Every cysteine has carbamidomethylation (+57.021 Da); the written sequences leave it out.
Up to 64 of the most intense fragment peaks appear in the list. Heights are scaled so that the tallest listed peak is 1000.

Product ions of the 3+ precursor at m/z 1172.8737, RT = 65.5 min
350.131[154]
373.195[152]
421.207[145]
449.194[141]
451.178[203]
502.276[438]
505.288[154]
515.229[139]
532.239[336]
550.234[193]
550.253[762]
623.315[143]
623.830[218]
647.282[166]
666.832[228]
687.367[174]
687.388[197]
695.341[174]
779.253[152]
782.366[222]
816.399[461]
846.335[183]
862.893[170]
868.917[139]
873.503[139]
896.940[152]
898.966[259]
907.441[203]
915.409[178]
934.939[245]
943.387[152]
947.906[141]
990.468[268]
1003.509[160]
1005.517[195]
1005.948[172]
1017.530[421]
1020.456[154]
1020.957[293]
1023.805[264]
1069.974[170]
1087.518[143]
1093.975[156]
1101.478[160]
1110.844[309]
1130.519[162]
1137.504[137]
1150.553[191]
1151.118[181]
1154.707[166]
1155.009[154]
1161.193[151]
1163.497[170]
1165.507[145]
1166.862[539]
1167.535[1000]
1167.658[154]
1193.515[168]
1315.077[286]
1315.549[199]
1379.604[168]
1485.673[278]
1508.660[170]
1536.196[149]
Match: EGYVTPIKDQGQCGSCWAFSATGSLEGQHFAK, probability 90%
Modified residues: only the fixed ones
Elemental formula: C153H226N42O50S2
Calculated mass: 3515.5874 Da
Precursor mass error: +3.4 ppm
Bond coverage: 14 of 31
Observed mass: 3515.599 Da
Residues the ladder does not order: E1-G2, P6-K8, G11-C13, G14-C16, W17-F19, A21-L25, G27-Q28, H29-K32
Peak labels: b3 = 350.131; a4 = 421.207; b4 = 449.194; y4 = 502.276; b5-H2O = 532.239; b5 = 550.253; y12^2+ = 623.315; y13^2+ = 666.832; y6 = 687.367; y7 = 816.399; y16^2+ = 868.917; b9 = 1003.509; y19^2+ = 1020.957; y30^3+ = 1110.844; b21-NH3^2+ = 1163.497; precursor-H2O^3+ = 1166.862; y22^2+ = 1193.515; y24^2+ = 1315.077

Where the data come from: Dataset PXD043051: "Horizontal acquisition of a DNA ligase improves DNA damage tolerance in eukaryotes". Source organism: Adineta vaga. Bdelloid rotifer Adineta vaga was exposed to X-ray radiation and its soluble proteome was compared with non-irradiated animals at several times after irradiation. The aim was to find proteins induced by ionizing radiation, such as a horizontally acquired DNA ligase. Recorded for this sample: material: whole animal soluble protein extract. Peptides were generated by digestion with trypsin. Data acquired on timsTOF Pro.